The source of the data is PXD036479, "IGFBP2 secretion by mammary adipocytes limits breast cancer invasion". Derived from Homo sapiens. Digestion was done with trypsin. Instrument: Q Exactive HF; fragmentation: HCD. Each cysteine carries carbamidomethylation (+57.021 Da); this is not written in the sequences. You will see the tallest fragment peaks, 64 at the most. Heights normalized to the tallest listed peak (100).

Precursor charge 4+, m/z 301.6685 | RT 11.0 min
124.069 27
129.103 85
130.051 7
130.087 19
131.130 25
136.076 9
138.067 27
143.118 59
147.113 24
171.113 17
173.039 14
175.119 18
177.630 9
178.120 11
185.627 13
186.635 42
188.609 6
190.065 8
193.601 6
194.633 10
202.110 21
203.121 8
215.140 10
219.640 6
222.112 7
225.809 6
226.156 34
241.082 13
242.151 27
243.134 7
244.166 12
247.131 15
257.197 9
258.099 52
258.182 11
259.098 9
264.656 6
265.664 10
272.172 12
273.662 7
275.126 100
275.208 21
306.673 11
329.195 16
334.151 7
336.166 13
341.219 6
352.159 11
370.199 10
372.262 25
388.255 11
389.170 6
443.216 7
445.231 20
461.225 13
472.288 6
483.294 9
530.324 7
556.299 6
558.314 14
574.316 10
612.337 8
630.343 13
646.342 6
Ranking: no reliable match